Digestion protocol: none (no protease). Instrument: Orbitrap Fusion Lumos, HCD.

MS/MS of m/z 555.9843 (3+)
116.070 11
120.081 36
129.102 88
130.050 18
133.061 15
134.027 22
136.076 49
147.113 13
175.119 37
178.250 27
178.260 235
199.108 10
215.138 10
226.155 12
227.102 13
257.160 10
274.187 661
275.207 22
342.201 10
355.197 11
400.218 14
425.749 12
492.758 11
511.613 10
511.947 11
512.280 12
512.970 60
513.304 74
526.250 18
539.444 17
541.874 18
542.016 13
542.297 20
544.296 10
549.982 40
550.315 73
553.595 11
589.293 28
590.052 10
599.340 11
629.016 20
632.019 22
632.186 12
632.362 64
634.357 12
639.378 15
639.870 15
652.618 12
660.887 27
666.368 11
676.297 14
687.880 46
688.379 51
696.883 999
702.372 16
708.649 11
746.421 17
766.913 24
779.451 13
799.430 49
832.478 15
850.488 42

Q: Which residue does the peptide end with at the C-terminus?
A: Arginine [R].

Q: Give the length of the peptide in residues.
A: The peptide is 14 residues long.

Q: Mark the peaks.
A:
175.119	y1 +R
274.187	y2 +V
589.293	y5 +AED
702.372	y6 +L
799.430	y7 +P
400.218	y7 2+
634.357	y11 2+
512.970	y13 3+ +LR
342.201	b5 2+
696.883	b12 2+
746.421	b13 2+ +V
257.160	y2-NH3
666.368	b5-NH3
779.451	b6-NH3
850.488	b7-NH3
425.749	b7-NH3 2+
687.880	b12-H2O 2+
215.138	a2
549.982	parent-H2O 3+
526.250	internal PLAED
513.304	y13 3+ 13C
550.315	parent-H2O 3+ 13C
688.379	b12-H2O 2+ 13C

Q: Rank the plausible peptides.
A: ELRQRLAPLAEDVR
Confidence: almost certain, 99%